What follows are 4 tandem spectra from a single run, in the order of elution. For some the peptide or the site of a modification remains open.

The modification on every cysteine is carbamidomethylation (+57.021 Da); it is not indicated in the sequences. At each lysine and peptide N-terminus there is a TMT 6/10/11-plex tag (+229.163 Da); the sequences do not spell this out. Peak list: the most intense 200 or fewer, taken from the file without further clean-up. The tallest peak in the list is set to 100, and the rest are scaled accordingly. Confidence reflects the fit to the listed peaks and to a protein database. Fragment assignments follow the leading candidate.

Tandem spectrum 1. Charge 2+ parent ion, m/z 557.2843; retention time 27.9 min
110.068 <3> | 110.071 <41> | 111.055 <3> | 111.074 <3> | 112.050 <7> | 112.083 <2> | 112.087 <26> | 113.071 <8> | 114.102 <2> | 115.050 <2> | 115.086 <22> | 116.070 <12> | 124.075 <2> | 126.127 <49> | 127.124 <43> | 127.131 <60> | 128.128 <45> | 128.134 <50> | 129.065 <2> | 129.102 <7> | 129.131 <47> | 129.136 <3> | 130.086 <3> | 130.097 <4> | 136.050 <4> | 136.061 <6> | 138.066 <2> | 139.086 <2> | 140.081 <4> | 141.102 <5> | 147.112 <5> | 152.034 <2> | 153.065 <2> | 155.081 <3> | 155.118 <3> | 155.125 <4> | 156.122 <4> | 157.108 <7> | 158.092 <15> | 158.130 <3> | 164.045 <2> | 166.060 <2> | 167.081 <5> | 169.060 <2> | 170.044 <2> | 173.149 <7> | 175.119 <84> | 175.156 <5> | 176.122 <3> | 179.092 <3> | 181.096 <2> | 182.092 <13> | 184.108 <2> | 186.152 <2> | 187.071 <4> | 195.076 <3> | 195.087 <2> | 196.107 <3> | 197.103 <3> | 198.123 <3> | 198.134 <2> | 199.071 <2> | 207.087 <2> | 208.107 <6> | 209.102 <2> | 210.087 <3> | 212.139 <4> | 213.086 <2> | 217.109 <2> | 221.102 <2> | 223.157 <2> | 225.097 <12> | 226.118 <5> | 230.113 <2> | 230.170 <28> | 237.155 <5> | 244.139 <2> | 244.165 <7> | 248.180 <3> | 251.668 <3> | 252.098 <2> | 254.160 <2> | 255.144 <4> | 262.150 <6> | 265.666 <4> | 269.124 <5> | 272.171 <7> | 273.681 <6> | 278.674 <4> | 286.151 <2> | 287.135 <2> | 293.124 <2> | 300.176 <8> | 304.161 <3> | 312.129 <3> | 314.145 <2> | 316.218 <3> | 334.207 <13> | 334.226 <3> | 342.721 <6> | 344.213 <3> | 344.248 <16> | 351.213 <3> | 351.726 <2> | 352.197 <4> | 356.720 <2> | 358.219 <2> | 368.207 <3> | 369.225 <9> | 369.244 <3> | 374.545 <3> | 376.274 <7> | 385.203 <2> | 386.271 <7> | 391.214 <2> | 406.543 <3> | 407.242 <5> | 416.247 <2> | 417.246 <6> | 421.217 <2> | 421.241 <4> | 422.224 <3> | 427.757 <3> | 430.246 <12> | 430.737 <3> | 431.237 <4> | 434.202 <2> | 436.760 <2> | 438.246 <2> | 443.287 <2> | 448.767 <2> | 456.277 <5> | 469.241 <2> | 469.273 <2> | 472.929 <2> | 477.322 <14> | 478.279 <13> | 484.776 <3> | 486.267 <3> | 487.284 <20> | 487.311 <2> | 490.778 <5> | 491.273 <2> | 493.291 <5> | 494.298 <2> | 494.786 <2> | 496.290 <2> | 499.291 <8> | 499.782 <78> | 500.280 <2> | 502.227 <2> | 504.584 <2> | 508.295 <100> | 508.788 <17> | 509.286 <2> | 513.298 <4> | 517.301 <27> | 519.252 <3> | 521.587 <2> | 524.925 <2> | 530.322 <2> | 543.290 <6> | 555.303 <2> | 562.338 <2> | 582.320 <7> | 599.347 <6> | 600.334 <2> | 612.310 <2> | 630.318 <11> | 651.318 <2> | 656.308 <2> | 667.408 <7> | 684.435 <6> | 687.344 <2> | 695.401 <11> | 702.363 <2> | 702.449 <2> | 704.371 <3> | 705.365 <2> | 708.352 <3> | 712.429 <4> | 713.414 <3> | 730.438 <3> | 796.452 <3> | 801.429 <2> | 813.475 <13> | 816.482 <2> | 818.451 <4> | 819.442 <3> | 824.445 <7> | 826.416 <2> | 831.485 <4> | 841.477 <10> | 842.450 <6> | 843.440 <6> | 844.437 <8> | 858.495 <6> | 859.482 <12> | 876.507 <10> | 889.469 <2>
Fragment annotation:
R-NH3 immonium 112.087
reporter ion 126.127
reporter ion 127.124
reporter ion 127.131
reporter ion 128.128
reporter ion 128.134
reporter ion 129.131
reporter ion 129.136
y1-H2O+ 157.108
y1-NH3+ 158.092
y1+ 175.119
y1+ isotope 176.122
intact tag 230.170
y2-H2O+ 286.151
y2-NH3+ 287.135
b4-H3PO4++ 300.176
y2+ 304.161
y5-H2O++ 312.129
b5-H3PO4++ 356.720
b1+ 386.271
y3+ 417.246
b6-H3PO4++ 421.241
b2-NH3+ 456.277
y4-H3PO4+ 486.267
parent-H3PO4++ 508.295
b3-NH3+ 513.298
b3+ 530.322
y5-H3PO4+ 543.290
b4-H3PO4+ 599.347
y6-H3PO4+ 630.318
b5-H3PO4+ 712.429
b6-H3PO4+ 841.477
Shortlist: {"RSGS[Phospho]LER": "near certain"}
Share of listed intensity explained: 43%
Order not shown by the fragments: S2-G3

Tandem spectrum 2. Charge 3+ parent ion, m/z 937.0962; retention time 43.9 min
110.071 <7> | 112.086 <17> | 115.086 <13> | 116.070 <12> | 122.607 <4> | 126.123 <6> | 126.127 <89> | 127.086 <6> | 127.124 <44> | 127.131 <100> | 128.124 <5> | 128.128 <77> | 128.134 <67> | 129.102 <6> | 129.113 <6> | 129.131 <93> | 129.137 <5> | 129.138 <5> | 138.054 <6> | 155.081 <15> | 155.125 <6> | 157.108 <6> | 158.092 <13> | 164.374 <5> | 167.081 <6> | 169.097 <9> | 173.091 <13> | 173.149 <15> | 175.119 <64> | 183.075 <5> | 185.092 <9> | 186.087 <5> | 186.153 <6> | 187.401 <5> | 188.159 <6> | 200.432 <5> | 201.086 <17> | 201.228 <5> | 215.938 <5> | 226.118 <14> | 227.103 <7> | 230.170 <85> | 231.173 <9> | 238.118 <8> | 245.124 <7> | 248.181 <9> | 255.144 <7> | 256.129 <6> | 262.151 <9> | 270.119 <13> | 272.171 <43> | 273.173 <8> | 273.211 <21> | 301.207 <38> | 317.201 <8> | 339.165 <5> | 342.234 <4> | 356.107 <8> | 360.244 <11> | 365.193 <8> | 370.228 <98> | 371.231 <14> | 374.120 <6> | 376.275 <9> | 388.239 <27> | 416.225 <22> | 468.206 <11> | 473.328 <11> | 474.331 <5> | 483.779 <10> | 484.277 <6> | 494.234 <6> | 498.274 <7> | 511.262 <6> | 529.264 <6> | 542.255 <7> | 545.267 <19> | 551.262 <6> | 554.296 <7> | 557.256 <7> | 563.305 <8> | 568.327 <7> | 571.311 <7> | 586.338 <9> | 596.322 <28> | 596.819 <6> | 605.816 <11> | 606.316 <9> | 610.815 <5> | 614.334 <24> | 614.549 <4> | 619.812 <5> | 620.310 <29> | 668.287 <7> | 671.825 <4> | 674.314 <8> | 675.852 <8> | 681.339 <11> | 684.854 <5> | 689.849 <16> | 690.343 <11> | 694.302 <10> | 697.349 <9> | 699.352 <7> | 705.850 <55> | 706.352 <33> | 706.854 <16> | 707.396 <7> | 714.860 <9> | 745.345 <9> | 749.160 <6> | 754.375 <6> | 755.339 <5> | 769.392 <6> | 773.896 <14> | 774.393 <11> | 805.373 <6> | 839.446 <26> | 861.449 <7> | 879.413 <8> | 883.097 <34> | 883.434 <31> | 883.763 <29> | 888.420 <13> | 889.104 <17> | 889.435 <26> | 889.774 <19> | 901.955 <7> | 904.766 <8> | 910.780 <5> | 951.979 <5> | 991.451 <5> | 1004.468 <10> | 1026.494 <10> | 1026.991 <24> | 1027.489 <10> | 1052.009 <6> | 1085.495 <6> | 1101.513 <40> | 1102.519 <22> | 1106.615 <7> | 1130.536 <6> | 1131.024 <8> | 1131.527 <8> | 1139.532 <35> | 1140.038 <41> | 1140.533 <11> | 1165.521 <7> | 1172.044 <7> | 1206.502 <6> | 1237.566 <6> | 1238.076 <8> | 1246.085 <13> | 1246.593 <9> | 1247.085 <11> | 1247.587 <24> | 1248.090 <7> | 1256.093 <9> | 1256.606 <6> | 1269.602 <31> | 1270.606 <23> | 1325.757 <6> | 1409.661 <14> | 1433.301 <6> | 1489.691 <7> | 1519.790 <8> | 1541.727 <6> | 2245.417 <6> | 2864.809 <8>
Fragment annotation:
R-NH3 immonium 112.086
reporter ion 126.123
reporter ion 126.127
reporter ion 127.124
reporter ion 127.131
reporter ion 128.124
reporter ion 128.128
reporter ion 128.134
R immonium 129.113
reporter ion 129.131
reporter ion 129.137
reporter ion 129.138
y1-H2O+ 157.108
y1-NH3+ 158.092
y1+ 175.119
APG internal 226.118
intact tag 230.170
intact tag isotope 231.173
PGT-H2O internal 238.118
y2-NH3+ 245.124
PGT internal 256.129
y2+ 262.151
a1+ 273.211
b1+ 301.207
a2+ 360.244
b2-H2O+ 370.228
b2-H2O+ isotope 371.231
b2+ 388.239
y4-CH4SO+ 416.225
b7++ 498.274
EPQR internal 511.262
y5-CH4SO+ 545.267
PGTTAE internal 557.256
a4+ 586.338
b4-H2O+ 596.322
b9-H2O++ 610.815
b4+ 614.334
b9++ 619.812
y6-CH4SO+ 674.314
b11-H3PO4++ 689.849
y7-CH4SO+ 745.345
b13-H3PO4++ 773.896
b13-H3PO4++ isotope 774.393
b6+ 839.446
b17-H3PO4++ 951.979
y10-CH4SO+ 1004.468
b19-H3PO4++ 1052.009
y11-CH4SO+ 1101.513
y11-CH4SO+ isotope 1102.519
y11+ 1165.521
y13-CH4SO+ 1269.602
y13-CH4SO+ isotope 1270.606
Shortlist: {"ASPEPQRENAS[Phospho]PAPGTTAEEAM[Oxidation]SR": "very likely"}
Share of listed intensity explained: 51%
Order not shown by the fragments: P3-E4, P5-Q6, E8-N9, A10-A13, P14-M22

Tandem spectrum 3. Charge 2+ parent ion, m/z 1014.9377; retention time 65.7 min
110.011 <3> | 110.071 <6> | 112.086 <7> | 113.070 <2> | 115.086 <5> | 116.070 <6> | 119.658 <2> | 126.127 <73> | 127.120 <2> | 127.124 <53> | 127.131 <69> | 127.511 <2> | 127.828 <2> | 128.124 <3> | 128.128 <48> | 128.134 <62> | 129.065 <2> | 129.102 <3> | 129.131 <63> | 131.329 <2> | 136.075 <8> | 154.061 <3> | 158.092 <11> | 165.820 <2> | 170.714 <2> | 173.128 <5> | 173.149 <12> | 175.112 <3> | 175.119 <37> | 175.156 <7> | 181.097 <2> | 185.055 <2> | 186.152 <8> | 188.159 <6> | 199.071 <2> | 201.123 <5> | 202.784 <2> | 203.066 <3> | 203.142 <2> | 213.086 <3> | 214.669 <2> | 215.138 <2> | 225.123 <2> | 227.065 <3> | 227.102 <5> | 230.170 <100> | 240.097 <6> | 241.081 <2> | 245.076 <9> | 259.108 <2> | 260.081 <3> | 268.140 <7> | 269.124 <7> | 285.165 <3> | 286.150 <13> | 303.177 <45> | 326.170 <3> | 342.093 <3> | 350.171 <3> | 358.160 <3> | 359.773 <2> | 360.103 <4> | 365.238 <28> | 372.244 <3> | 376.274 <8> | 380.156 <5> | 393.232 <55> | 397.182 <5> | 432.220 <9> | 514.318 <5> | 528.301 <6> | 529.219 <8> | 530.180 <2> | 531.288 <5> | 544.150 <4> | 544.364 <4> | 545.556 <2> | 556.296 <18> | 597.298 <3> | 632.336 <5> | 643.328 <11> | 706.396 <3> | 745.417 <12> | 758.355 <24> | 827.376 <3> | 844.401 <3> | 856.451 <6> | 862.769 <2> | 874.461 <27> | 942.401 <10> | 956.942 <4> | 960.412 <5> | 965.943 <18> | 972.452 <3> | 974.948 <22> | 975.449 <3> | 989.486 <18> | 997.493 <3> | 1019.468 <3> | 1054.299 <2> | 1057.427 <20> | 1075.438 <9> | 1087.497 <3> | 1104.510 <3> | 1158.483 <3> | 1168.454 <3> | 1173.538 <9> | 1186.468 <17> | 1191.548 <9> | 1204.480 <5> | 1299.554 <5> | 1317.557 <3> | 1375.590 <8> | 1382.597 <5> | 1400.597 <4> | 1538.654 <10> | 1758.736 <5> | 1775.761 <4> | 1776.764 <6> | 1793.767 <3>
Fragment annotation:
R-NH3 immonium 112.086
reporter ion 126.127
reporter ion 127.120
reporter ion 127.124
reporter ion 127.131
reporter ion 128.124
reporter ion 128.128
reporter ion 128.134
reporter ion 129.131
Y immonium 136.075
y1-NH3+ 158.092
TV-CO internal 173.128
y1+ 175.119
SD-H2O internal 185.055
TV internal 201.123
SD internal 203.066
LT internal 215.138
DE-H2O internal 227.065
intact tag 230.170
DE internal 245.076
y2-H2O+ 285.165
y2-NH3+ 286.150
y2+ 303.177
DDE-H2O internal 342.093
DEL internal 358.160
DDE internal 360.103
a1+ 365.238
b1+ 393.232
y3+ 432.220
a2+ 528.301
y4+ 531.288
b2+ 556.296
y5+ 632.336
b3+ 643.328
y6+ 745.417
b4+ 758.355
b5-H3PO4+ 827.376
y7-H2O+ 856.451
y7+ 874.461
b6-H3PO4+ 942.401
parent-H3PO4++ 965.943
y8-NH3+ 972.452
y8+ 989.486
b7-H3PO4+ 1057.427
y9-NH3+ 1087.497
y9+ 1104.510
y10-H3PO4+ 1173.538
b8-H3PO4+ 1186.468
b9-H3PO4+ 1299.554
y12-H3PO4+ 1375.590
b10-H3PO4+ 1400.597
y13-H3PO4+ 1538.654
Shortlist: {"YYSDS[Phospho]DDELTVEQR": "near certain"}
Share of listed intensity explained: 77%
Order not shown by the fragments: none

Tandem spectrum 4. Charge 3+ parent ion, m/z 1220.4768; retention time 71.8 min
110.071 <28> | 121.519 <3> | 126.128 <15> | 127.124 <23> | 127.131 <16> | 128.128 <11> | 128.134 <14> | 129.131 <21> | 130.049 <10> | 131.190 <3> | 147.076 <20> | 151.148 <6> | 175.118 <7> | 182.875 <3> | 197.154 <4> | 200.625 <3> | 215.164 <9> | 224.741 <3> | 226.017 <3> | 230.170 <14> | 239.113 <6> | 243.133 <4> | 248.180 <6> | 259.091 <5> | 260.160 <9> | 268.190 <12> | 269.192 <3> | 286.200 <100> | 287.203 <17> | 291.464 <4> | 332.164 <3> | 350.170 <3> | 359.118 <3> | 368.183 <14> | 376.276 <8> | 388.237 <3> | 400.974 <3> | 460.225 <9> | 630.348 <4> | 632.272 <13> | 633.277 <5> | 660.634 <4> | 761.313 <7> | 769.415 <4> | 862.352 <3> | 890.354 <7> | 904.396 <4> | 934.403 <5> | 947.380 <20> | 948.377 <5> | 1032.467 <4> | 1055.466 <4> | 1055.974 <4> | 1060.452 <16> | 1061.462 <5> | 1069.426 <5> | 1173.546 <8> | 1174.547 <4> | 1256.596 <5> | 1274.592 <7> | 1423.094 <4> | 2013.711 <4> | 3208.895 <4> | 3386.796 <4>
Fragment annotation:
H immonium 110.071
reporter ion 126.128
reporter ion 127.124
reporter ion 127.131
reporter ion 128.128
reporter ion 128.134
reporter ion 129.131
y1+ 147.076
intact tag 230.170
y2-NH3+ 243.133
y2+ 260.160
ADDG internal 359.118
b2+ 460.225
b4+ 632.272
b4+ isotope 633.277
b5+ 761.313
b6+ 890.354
b15-H3PO4++ 934.403
b7+ 947.380
b7+ isotope 948.377
a8+ 1032.467
b17-H3PO4++ 1055.466
b17-H3PO4++ isotope 1055.974
b8+ 1060.452
b8+ isotope 1061.462
b9+ 1173.546
b9+ isotope 1174.547
b10+ 1274.592
Shortlist: {"DDGDEEGLLTHS[Phospho]EEELEHS[Phospho]QDTDADDGALQ": "toss-up", "DDGDEEGLLTHS[Phospho]EEELEHSQDT[Phospho]DADDGALQ": "toss-up"}

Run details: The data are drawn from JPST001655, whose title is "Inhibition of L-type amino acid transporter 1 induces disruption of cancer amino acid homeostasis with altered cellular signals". The sample was taken from Homo sapiens. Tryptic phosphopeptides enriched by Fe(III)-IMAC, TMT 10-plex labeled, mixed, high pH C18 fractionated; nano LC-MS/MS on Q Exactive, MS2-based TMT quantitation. Cleavage enzyme: trypsin. The instrument was Q Exactive.